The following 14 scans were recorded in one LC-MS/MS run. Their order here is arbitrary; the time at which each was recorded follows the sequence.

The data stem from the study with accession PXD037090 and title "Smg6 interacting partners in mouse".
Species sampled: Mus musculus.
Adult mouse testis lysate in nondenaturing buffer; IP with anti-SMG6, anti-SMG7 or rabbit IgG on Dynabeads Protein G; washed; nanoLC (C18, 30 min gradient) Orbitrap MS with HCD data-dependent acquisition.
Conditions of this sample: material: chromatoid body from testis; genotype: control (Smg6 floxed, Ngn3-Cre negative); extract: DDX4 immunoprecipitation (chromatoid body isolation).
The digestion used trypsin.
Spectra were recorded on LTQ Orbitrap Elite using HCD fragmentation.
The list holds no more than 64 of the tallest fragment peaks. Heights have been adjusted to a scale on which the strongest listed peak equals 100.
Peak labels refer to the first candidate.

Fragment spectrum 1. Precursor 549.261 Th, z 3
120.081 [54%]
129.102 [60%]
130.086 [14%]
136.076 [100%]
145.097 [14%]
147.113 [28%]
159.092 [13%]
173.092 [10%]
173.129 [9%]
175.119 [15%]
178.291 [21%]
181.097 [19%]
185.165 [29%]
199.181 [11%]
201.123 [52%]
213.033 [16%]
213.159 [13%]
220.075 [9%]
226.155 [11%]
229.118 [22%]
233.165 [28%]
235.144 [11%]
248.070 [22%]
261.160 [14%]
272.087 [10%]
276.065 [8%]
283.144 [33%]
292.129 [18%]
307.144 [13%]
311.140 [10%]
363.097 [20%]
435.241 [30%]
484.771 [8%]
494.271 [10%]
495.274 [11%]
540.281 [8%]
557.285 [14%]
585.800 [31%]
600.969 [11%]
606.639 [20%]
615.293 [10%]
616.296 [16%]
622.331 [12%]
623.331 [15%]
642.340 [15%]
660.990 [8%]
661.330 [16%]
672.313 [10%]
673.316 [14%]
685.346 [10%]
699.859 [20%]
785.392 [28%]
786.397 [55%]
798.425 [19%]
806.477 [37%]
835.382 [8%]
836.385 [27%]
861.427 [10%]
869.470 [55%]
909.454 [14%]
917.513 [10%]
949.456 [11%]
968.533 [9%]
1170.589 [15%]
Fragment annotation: 147.113 = y1, 307.144 = y2, 557.285 = y4, 685.346 = y5, 798.425 = y6, 869.470 = y7, 435.241 = y7^2, 968.533 = y8, 484.771 = y8^2, 1170.589 = y10, 585.800 = y10^2, 642.340 = y11^2, 699.859 = y12^2, 248.070 = b2, 363.097 = b3, 129.102 = y1-H2O, 130.086 = y1-NH3, 220.075 = a2
Rank 1: SC[+57.0215]DISDVALQHLC[+57.0215]K
Posterior probability: 0.99
Not ruled out: none in contention
tR = 18.8 min

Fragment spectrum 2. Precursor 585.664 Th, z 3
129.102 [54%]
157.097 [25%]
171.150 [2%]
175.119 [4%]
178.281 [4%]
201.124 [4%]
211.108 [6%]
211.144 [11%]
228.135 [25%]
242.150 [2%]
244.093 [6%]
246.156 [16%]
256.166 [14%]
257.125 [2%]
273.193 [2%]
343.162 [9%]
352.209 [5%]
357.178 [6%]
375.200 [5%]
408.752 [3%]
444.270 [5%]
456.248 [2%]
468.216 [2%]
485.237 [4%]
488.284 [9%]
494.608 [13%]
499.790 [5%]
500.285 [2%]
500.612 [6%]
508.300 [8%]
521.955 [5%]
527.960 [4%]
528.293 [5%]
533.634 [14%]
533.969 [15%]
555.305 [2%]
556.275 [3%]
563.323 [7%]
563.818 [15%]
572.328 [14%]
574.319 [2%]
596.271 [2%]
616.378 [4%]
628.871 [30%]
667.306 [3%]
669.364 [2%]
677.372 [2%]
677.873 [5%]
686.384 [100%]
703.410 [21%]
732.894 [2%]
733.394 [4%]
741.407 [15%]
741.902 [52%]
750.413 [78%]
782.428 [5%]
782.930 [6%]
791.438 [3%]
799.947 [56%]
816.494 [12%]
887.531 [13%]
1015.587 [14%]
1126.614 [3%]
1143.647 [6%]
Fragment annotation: 175.119 = y1, 246.156 = y2, 375.200 = y3, 488.284 = y4, 616.378 = y5, 703.410 = y6, 352.209 = y6^2, 816.494 = y7, 408.752 = y7^2, 887.531 = y8, 444.270 = y8^2, 1015.587 = y9, 508.300 = y9^2, 1143.647 = y10, 572.328 = y10^2, 628.871 = y11^2, 686.384 = y12^2, 750.413 = y13^2, 500.612 = y13^3, 799.947 = y14^2, 533.634 = y14^3, 157.097 = b2, 256.166 = b3, 499.790 = y9-NH3^2, 1126.614 = y10-NH3, 563.323 = y10-H2O^2, 563.818 = y10-NH3^2, 677.372 = y12-H2O^2, 677.873 = y12-NH3^2, 741.407 = y13-H2O^2, 741.902 = y13-NH3^2, 791.438 = y14-NH3^2, 782.428 = b15-NH3^2, 129.102 = a2, 201.124 = internal IS, 228.135 = internal VQ, 242.150 = internal LQ, 244.093 = internal QD, 257.125 = internal QQ, 343.162 = internal VQD, 357.178 = internal QDL, 456.248 = internal VQDL, 485.237 = internal QDLQ, 533.969 = y14^3 isotope, 782.930 = b15-NH3^2 isotope
Rank 1: GVVQDLQQAISKLEAR
Posterior probability: 0.99
Not ruled out: none in contention
tR = 33.0 min

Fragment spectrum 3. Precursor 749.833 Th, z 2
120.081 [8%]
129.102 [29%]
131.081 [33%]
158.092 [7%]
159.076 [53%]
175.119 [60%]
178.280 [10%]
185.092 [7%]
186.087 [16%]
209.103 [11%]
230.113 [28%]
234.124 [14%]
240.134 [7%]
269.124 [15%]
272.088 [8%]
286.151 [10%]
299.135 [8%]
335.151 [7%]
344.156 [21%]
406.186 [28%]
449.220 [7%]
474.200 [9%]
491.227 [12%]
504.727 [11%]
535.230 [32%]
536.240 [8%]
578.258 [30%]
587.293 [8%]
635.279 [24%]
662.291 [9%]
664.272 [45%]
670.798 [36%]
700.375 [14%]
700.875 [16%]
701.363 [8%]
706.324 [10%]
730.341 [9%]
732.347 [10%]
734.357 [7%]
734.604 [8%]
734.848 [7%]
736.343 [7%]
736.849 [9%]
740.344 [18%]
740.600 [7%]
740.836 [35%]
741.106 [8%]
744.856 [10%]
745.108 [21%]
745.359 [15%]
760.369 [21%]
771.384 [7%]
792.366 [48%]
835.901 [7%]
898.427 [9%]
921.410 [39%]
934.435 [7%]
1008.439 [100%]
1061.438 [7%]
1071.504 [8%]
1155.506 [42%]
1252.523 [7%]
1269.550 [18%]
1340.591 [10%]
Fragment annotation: 175.119 = y1, 335.151 = y2, 406.186 = y3, 535.230 = y4, 664.272 = y5, 792.366 = y6, 921.410 = y7, 1008.439 = y8, 504.727 = y8^2, 1155.506 = y9, 1269.550 = y10, 635.279 = y10^2, 1340.591 = y11, 670.798 = y11^2, 706.324 = y12^2, 159.076 = b2, 230.113 = b3, 344.156 = b4, 491.227 = b5, 578.258 = b6, 158.092 = y1-NH3, 1252.523 = y10-NH3, 662.291 = y11-NH3^2, 474.200 = b5-NH3, 131.081 = a2, 186.087 = internal AN, 120.081 = immonium F
Rank 1: SAANFSEKEEAC[+57.0215]R
Posterior probability: 0.99
Not ruled out: none in contention
tR = 8.9 min

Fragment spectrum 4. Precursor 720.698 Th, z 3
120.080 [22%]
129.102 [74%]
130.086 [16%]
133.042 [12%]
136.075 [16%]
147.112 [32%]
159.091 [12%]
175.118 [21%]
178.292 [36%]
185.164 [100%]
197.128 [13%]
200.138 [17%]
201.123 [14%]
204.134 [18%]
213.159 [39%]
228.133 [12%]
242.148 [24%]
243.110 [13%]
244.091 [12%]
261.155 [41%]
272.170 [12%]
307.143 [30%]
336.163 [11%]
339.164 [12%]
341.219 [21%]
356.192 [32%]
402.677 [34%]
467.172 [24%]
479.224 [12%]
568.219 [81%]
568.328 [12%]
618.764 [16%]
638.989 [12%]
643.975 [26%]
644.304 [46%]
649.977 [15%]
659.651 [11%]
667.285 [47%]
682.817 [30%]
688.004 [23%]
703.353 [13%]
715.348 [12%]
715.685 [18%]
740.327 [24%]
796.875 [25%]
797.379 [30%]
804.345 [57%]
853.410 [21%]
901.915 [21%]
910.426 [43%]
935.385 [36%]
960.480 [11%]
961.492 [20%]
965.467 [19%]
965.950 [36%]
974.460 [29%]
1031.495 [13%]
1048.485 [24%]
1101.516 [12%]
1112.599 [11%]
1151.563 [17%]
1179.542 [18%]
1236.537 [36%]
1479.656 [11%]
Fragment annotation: 147.112 = y1, 307.143 = y2, 467.172 = y3, 568.219 = y4, 667.285 = y5, 804.345 = y6, 402.677 = y6^2, 935.385 = y7, 1048.485 = y8, 1236.537 = y10, 618.764 = y10^2, 682.817 = y11^2, 1479.656 = y12, 740.327 = y12^2, 796.875 = y13^2, 853.410 = y14^2, 910.426 = y15^2, 974.460 = y16^2, 649.977 = y16^3, 213.159 = b2, 341.219 = b3, 1112.599 = b10, 129.102 = y1-H2O, 130.086 = y1-NH3, 901.915 = y15-NH3^2, 965.467 = y16-H2O^2, 965.950 = y16-NH3^2, 185.164 = a2, 200.138 = internal NL-CO, 201.123 = internal VT, 228.133 = internal NL, 242.148 = internal LQ, 243.110 = internal QN, 356.192 = internal LQN, 133.042 = immonium C(cam), 797.379 = y13^2 isotope
Rank 1: VLQNLLDKGMIMHVTC[+57.0215]C[+57.0215]K
Posterior probability: 0.99
Not ruled out: none in contention
tR = 21.9 min

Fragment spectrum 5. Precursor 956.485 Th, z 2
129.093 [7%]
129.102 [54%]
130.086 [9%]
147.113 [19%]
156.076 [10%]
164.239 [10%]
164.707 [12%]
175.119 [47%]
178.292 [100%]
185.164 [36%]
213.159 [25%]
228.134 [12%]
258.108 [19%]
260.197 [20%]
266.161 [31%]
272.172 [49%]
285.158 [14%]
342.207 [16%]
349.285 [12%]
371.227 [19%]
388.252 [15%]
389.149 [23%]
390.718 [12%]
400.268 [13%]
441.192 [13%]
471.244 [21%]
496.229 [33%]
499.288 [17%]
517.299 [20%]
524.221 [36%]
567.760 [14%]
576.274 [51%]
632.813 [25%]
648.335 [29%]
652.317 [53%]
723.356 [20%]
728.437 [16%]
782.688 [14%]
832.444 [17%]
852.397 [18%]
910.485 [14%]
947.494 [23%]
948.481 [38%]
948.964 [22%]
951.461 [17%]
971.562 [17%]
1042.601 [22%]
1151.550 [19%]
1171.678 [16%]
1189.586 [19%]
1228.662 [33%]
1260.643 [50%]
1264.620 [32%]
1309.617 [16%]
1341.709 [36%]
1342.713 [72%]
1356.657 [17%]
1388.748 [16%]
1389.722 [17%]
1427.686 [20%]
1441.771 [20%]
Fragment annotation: 147.113 = y1, 260.197 = y2, 388.252 = y3, 517.299 = y4, 648.335 = y5, 832.444 = y7, 1260.643 = y11, 1388.748 = y12, 524.221 = b5, 652.317 = b6, 723.356 = b7, 852.397 = b8, 951.461 = b9, 1151.550 = b11, 576.274 = b11^2, 1264.620 = b12, 632.813 = b12^2, 129.102 = y1-H2O, 130.086 = y1-NH3, 371.227 = y3-NH3, 499.288 = y4-H2O, 567.760 = b11-NH3^2, 496.229 = a5, 947.494 = p-H2O^2, 389.149 = internal MEQ
Rank 1: SGNQHKAEVEAIMEQLK
Posterior probability: 0.99
Not ruled out: none in contention
tR = 19.5 min

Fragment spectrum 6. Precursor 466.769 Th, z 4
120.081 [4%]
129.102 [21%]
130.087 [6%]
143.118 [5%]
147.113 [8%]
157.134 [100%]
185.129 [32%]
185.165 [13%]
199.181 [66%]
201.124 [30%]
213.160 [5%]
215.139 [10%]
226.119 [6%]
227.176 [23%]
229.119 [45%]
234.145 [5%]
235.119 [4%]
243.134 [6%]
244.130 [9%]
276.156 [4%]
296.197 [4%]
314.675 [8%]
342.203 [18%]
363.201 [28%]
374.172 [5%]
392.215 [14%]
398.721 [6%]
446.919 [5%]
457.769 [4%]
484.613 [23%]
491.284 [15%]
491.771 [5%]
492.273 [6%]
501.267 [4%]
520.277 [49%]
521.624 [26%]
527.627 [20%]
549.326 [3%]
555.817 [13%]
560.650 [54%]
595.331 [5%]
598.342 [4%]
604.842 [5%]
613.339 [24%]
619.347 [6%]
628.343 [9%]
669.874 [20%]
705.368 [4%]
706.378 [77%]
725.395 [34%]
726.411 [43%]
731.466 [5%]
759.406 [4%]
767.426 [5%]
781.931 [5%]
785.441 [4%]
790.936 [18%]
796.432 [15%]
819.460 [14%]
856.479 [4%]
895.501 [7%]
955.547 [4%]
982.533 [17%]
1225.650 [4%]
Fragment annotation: 147.113 = y1, 234.145 = y2, 392.215 = y4, 491.284 = y5, 628.343 = y6, 314.675 = y6^2, 725.395 = y7, 363.201 = y7^2, 796.432 = y8, 398.721 = y8^2, 895.501 = y9, 982.533 = y10, 491.771 = y10^2, 555.817 = y11^2, 1225.650 = y12, 669.874 = y13^2, 446.919 = y13^3, 726.411 = y14^2, 484.613 = y14^3, 790.936 = y15^2, 527.627 = y15^3, 560.650 = y16^3, 598.342 = y17^3, 185.129 = b2, 129.102 = y1-H2O, 130.087 = y1-NH3, 781.931 = y15-H2O^2, 157.134 = a2, 185.165 = internal LV-CO, 199.181 = internal LI-CO, 201.124 = internal VE-CO, 213.160 = internal LV, 215.139 = internal EL-CO, 227.176 = internal LI, 229.119 = internal VE, 235.119 = internal PH, 243.134 = internal EL, 244.130 = internal DK, 342.203 = internal LVE
Rank 1: ALVELIDKSVAPHVSASK
Posterior probability: 0.99
Not ruled out: none in contention
tR = 19.8 min

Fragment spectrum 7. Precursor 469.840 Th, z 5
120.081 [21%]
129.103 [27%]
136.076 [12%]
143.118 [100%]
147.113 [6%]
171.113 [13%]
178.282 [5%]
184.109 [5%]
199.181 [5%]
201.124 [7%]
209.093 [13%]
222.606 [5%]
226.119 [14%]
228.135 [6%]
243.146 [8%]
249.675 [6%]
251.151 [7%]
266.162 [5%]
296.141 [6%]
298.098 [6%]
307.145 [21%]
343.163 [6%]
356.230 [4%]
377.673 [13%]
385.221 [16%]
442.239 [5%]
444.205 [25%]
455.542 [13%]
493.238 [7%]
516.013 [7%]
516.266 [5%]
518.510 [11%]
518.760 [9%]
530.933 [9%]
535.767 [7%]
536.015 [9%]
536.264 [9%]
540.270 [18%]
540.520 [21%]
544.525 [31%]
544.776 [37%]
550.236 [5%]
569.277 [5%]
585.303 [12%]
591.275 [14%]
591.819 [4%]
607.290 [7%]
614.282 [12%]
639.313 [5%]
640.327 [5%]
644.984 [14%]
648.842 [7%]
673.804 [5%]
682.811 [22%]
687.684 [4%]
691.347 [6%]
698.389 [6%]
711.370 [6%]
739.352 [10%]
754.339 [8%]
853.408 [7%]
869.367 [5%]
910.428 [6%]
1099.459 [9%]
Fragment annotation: 147.113 = y1, 307.145 = y2, 444.205 = y3, 222.606 = y3^2, 591.275 = y4, 296.141 = y4^2, 754.339 = y5, 377.673 = y5^2, 869.367 = y6, 1099.459 = y8, 550.236 = y8^2, 614.282 = y9^2, 682.811 = y10^2, 455.542 = y10^3, 739.352 = y11^2, 493.238 = y11^3, 530.933 = y12^3, 853.408 = y13^2, 569.277 = y13^3, 910.428 = y14^2, 607.290 = y14^3, 644.984 = y15^3, 687.684 = y16^3, 171.113 = b2, 129.103 = y1-H2O, 673.804 = y10-H2O^2, 143.118 = a2, 228.135 = internal LN, 243.146 = internal NK, 251.151 = internal LH, 266.162 = internal HK, 298.098 = internal HC[+57.0215], 343.163 = internal LND, 356.230 = internal LNK, 120.081 = immonium F, 136.076 = immonium Y
Rank 1: GLNKLNDLLHKTEDYFHC[+57.0215]K
Posterior probability: 0.99
Not ruled out: none in contention
tR = 24.3 min

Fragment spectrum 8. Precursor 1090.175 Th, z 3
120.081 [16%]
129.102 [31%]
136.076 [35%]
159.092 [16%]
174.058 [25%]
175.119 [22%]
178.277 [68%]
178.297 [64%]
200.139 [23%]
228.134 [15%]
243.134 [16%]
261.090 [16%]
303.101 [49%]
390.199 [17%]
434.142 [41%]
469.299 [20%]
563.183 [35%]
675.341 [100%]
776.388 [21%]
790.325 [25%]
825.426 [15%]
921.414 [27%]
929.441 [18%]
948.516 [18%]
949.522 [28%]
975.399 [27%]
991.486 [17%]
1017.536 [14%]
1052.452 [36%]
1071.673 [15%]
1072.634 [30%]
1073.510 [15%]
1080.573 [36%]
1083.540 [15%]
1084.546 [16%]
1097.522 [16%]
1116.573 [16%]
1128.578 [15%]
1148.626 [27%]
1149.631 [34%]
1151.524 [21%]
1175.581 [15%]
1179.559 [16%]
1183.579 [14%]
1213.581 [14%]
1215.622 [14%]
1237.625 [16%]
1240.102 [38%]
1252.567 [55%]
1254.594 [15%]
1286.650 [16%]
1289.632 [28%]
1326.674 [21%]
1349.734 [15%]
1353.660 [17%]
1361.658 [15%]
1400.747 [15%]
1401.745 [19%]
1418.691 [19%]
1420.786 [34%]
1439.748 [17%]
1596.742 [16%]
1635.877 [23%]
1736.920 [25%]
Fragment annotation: 175.119 = y1, 675.341 = y6, 921.414 = y8, 1052.452 = y9, 1151.524 = y10, 1252.567 = y11, 825.426 = y15^2, 1240.102 = y22^2, 1289.632 = y23^2, 1353.660 = y24^2, 174.058 = b1, 303.101 = b2, 434.142 = b3, 563.183 = b4, 790.325 = b6, 975.399 = b8
Rank 1: [+42.0106]-MEMEQVNALC[+57.0215]EELVKAVTVMMDPSSTQR
Posterior probability: 0.99
Not ruled out: none in contention
tR = 38.5 min

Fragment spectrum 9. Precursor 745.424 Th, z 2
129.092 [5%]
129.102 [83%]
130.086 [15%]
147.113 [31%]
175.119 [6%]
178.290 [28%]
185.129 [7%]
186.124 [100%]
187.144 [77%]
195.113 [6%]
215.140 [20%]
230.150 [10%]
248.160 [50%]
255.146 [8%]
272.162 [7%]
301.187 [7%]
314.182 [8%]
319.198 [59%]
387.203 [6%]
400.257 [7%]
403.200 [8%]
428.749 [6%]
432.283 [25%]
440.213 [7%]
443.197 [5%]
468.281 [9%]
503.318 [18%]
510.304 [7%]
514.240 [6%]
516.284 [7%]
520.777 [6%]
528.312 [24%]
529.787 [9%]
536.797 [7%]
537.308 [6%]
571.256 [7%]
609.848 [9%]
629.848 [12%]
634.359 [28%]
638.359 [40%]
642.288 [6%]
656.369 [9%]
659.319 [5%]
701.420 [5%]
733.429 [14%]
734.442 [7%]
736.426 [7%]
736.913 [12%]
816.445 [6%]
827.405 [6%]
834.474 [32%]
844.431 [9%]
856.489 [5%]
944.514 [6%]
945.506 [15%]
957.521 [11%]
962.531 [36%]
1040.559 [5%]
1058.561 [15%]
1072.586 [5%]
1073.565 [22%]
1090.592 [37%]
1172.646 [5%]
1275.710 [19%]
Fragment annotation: 147.113 = y1, 248.160 = y2, 319.198 = y3, 432.283 = y4, 503.318 = y5, 634.359 = y6, 733.429 = y7, 834.474 = y8, 962.531 = y9, 1090.592 = y10, 609.848 = y11^2, 1275.710 = y12, 638.359 = y12^2, 215.140 = b2, 272.162 = b3, 400.257 = b4, 528.312 = b5, 656.369 = b6, 856.489 = b8, 428.749 = b8^2, 1058.561 = b10, 529.787 = b10^2, 129.102 = y1-H2O, 130.086 = y1-NH3, 230.150 = y2-H2O, 301.187 = y3-H2O, 944.514 = y9-H2O, 945.506 = y9-NH3, 1072.586 = y10-H2O, 1073.565 = y10-NH3, 536.797 = y10-H2O^2, 629.848 = y12-NH3^2, 510.304 = b5-H2O, 1040.559 = b10-H2O, 520.777 = b10-H2O^2, 187.144 = a2, 736.426 = p-H2O^2, 736.913 = p-NH3^2, 185.129 = internal AI, 186.124 = internal GK, 314.182 = internal GKQ, 403.200 = internal TVMA
Rank 1: TLGKQQTVMAIATK
Posterior probability: 0.99
Not ruled out: none in contention
tR = 13.0 min

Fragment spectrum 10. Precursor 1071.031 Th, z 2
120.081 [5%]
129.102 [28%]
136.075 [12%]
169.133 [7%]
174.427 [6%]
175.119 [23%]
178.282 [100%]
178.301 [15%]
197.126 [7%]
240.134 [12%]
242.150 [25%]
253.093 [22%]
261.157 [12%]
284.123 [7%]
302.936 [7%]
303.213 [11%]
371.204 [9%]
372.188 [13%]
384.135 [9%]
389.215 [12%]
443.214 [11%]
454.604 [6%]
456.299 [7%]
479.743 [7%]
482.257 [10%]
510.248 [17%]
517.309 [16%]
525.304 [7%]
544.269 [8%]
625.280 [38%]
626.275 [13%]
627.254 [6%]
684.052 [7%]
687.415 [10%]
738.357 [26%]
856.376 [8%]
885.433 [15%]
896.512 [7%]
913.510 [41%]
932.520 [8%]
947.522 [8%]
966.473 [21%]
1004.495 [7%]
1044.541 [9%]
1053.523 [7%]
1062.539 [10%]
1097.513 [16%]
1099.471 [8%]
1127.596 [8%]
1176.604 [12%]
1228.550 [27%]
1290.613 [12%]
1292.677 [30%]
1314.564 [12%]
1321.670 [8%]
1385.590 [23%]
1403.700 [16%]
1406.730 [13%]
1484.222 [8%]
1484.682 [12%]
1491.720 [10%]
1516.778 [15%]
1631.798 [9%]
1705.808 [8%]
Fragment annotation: 261.157 = y2, 389.215 = y3, 517.309 = y4, 687.415 = y6, 913.510 = y8, 1044.541 = y9, 1290.613 = y11, 1403.700 = y12, 1516.778 = y13, 1631.798 = y14, 242.150 = b3, 510.248 = b5, 625.280 = b6, 738.357 = b7, 966.473 = b9, 1097.513 = b10, 1228.550 = b11, 129.102 = y1-H2O, 371.204 = y3-H2O, 372.188 = y3-NH3, 482.257 = a5, 284.123 = internal PEG, 384.135 = internal MHD, 525.304 = internal PEGIK
Rank 1: AAVMHDILDMMPEGIKQNK
Posterior probability: 0.99
Not ruled out: none in contention
tR = 24.6 min

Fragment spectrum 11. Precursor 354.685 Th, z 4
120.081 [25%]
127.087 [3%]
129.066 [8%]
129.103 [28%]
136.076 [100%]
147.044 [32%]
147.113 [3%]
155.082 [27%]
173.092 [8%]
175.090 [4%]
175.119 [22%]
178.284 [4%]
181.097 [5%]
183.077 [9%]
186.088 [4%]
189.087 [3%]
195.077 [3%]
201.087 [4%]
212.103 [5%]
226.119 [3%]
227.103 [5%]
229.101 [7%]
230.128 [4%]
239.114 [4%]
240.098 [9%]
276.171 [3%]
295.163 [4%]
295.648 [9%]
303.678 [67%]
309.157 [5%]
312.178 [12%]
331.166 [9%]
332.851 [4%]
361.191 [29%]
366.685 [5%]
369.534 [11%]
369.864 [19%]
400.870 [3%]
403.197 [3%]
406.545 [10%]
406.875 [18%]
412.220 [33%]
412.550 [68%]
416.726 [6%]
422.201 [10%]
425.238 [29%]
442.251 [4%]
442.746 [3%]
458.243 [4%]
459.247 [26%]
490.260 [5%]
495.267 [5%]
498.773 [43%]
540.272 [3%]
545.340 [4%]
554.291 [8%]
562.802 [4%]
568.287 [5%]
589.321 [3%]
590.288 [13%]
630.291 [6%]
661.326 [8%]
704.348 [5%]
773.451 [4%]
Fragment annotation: 175.119 = y1, 303.678 = y4^2, 361.191 = y5^2, 425.238 = y6^2, 498.773 = y7^2, 332.851 = y7^3, 562.802 = y8^2, 442.251 = y3-NH3, 589.321 = y4-NH3, 295.163 = y4-NH3^2, 704.348 = y5-NH3, 416.726 = y6-NH3^2, 490.260 = y7-NH3^2, 554.291 = y8-NH3^2, 276.171 = internal FK, 120.081 = immonium F, 136.076 = immonium Y
Rank 1: YQQFKDFQRR
Posterior probability: 0.99
Not ruled out: none in contention
tR = 10.4 min

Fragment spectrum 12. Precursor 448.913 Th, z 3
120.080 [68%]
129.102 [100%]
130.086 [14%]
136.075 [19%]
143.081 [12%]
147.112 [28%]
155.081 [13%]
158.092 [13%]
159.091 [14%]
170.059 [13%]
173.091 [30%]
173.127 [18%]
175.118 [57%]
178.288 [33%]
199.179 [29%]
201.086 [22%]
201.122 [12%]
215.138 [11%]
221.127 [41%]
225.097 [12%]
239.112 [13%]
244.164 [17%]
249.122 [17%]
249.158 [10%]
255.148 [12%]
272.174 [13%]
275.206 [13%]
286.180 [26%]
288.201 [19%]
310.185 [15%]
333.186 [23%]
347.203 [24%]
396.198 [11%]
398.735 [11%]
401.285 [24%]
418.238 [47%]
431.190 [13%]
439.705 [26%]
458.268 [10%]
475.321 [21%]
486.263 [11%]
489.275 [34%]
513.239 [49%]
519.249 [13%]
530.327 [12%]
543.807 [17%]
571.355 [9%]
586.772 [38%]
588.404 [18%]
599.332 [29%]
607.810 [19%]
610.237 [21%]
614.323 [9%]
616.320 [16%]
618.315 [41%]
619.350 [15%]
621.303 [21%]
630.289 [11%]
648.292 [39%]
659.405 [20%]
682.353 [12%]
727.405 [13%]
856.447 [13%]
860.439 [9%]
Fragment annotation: 175.118 = y1, 347.203 = y3, 418.238 = y4, 489.275 = y5, 618.315 = y6, 616.320 = y11^2, 201.122 = b2, 486.263 = b4, 727.405 = b6, 856.447 = b7, 158.092 = y1-NH3, 607.810 = y11-NH3^2, 173.127 = a2, 458.268 = a4
Rank 1: LSREIQEAAATR
Posterior probability: 0.98
Not ruled out: none in contention
tR = 10.6 min

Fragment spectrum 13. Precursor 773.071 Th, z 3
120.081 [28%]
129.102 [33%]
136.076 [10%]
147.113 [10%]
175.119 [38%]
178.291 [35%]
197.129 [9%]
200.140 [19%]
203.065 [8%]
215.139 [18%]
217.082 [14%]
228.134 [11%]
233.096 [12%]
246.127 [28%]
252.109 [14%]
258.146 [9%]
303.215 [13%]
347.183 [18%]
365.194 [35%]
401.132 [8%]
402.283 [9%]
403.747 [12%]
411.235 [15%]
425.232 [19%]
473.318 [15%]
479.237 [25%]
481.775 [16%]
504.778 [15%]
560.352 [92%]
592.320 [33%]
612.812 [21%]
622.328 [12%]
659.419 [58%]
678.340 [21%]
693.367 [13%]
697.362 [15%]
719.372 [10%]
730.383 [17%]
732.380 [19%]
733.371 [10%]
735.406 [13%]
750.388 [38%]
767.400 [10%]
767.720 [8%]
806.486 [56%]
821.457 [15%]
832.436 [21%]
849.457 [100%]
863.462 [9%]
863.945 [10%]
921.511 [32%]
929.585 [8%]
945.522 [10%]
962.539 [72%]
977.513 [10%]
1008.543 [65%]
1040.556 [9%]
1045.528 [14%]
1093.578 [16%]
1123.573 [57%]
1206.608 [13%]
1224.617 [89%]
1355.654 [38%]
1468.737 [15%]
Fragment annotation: 175.119 = y1, 303.215 = y2, 402.283 = y3, 473.318 = y4, 560.352 = y5, 659.419 = y6, 806.486 = y7, 403.747 = y7^2, 921.511 = y8, 1008.543 = y9, 504.778 = y9^2, 1123.573 = y10, 1224.617 = y11, 612.812 = y11^2, 1355.654 = y12, 678.340 = y12^2, 1468.737 = y13, 1045.528 = y19^2, 697.362 = y19^3, 228.134 = b2, 365.194 = b3, 479.237 = b4, 592.320 = b5, 693.367 = b6, 347.183 = b6^2, 750.388 = b7, 849.457 = b8, 425.232 = b8^2, 962.539 = b9, 481.775 = b9^2, 1093.578 = b10, 1206.608 = y11-H2O, 732.380 = b7-H2O, 733.371 = b7-NH3, 832.436 = b8-NH3, 945.522 = b9-NH3, 200.140 = a2, 821.457 = a8, 767.400 = p-NH3^3, 197.129 = internal IT-H2O, 203.065 = internal DS, 215.139 = internal IT, 217.082 = internal TD, 233.096 = internal MT, 252.109 = internal HN, 258.146 = internal TGV, 120.081 = immonium F
Rank 1: NLHNITGVLMTDSDFVSAVKR
Posterior probability: 0.99
Not ruled out: none in contention
tR = 24.6 min

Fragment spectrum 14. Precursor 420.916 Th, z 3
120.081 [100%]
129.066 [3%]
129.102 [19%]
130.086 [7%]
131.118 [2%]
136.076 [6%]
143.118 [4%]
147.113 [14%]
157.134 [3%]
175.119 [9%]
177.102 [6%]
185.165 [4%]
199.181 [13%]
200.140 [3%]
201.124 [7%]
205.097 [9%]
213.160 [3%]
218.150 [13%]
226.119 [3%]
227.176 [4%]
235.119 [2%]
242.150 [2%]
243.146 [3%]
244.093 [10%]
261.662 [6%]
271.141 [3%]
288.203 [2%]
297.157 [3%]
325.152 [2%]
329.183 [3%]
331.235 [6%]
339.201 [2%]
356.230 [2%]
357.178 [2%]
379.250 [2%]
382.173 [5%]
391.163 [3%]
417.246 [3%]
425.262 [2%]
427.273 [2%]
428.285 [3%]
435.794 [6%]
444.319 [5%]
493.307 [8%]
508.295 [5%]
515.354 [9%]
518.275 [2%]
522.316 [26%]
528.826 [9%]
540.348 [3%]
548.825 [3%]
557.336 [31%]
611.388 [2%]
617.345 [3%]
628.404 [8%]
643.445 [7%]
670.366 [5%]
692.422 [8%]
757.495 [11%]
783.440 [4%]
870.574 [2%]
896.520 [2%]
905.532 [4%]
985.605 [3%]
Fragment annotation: 147.113 = y1, 218.150 = y2, 331.235 = y3, 444.319 = y4, 515.354 = y5, 757.495 = y7, 379.250 = y7^2, 870.574 = y8, 435.794 = y8^2, 985.605 = y9, 493.307 = y9^2, 528.826 = y10^2, 557.336 = y11^2, 205.097 = b2, 391.163 = b4, 129.102 = y1-H2O, 130.086 = y1-NH3, 200.140 = y2-H2O, 201.124 = y2-NH3, 548.825 = y11-NH3^2, 177.102 = a2, 129.066 = internal GA, 199.181 = internal LL-CO, 227.176 = internal LL, 243.146 = internal NK, 244.093 = internal GAD, 356.230 = internal INK, 357.178 = internal GADI, 120.081 = immonium F
Rank 1: FGADINKALLAK
Posterior probability: 0.99
Not ruled out: none in contention
tR = 17.5 min